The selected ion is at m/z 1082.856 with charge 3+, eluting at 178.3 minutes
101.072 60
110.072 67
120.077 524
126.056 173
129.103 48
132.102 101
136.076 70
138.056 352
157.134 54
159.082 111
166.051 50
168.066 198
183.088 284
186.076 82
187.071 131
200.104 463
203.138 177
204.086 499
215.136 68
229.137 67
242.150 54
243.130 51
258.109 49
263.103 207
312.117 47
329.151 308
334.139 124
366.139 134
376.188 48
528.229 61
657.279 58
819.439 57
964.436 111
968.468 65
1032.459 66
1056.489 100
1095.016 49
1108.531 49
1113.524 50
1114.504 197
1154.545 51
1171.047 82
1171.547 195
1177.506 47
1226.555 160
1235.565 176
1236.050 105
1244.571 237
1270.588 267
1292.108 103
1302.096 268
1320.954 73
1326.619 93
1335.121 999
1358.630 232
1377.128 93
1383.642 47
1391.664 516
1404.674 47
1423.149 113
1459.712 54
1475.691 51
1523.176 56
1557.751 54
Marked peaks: 132.102 (y1+ +I), 203.138 (y2+ +A), 1459.712 (y27++), 200.104 (b2+ +AQ), 329.151 (b3+ +E), 1404.674 (b13+), 1270.588 (b24++), 1335.121 (b25++ +E), 1391.664 (b26++ +I), 1244.571 (y23-H2O++), 312.117 (b3-NH3+), 1177.506 (b11-NH3+), 1154.545 (b22-H2O++), 1326.619 (b25-NH3++), 334.139 (int(FDA)), 376.188 (int(IFD)), 528.229 (int(PSEVD)), 101.072 (Q immonium), 110.072 (H immonium)
Putative IDs:
1) AQELDALDNSHPIEVSVGHPSEVDEIFDAI 90%
Mods: none
Formula: C141H216N36O52
Matched intensity: 39%
Bonds covered: 8 of 29
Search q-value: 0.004
Order not fixed by the main ion series: A1-Q2, L4-I13, E14-D24, F27-D28

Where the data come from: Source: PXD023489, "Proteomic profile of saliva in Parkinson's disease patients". The sample was prepared from Homo sapiens. Conditions of this sample: material: saliva. Peptides were generated by digestion with trypsin. The mass spectrometer was Q Exactive.